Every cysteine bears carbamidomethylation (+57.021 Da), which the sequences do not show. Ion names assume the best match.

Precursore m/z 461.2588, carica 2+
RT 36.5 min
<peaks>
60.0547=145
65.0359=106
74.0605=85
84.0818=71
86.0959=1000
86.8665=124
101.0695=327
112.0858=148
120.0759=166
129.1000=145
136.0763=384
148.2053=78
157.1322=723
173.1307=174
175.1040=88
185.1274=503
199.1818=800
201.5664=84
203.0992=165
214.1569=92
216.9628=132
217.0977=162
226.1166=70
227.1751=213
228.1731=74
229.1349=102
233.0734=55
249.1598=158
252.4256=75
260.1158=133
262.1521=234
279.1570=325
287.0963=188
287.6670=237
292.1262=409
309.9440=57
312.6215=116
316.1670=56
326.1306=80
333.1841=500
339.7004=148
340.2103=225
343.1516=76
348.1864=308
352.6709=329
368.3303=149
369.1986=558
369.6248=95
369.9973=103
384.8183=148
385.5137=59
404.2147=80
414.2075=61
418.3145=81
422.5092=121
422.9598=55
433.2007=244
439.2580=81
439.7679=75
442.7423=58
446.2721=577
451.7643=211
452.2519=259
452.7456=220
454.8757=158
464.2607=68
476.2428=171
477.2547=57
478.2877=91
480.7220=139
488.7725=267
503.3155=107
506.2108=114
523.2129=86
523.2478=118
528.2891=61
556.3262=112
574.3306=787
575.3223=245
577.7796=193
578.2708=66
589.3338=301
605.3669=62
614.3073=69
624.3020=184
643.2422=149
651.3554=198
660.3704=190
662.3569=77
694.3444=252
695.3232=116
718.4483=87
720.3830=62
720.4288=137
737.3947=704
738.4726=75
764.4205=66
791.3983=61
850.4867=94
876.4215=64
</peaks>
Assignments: 86.0959 -> immonium L/I, 101.0695 -> immonium Q, 112.0858 -> immonium R-NH3, 136.0763 -> immonium Y, 157.1322 -> a_2, 185.1274 -> b_2, 262.1521 -> y_2, 279.1570 -> y_5-NH3++, 287.6670 -> y_5++, 292.1262 -> internal-YQ, 316.1670 -> y_3-NH3, 333.1841 -> y_3, 348.1864 -> b_3, 369.1986 -> y_6++, 446.2721 -> y_4, 452.2519 -> parent-H2O++, 452.7456 -> parent-NH3++, 476.2428 -> b_4, 556.3262 -> y_5-H2O, 574.3306 -> y_5, 589.3338 -> b_5, 660.3704 -> b_6, 737.3947 -> y_6, 850.4867 -> y_7
Proposed sequence: ALYQIASR - strong
Mods: none | Molecular formula: C41H68N12O12 | Mass error: -5.3 ppm | Intensity explained: 48% | Bond coverage: 6 of 7 | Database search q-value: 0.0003 | Protein match: KH domain-containing protein (L484_013579, W9QPS3) | Residues: 203-210 | Measured neutral mass: 920.503 Da | Order not fixed by the main ion series: S7-R8

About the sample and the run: Biological source: Morus alba. Conditions of this sample: material: suspension culture cells; extract: total protein, phenol extraction, tryptic digest. Peptides were produced with trypsin as the protease. Instrument used: 6550 iFunnel Q-TOF LC/MS. Fragmentation used: CID.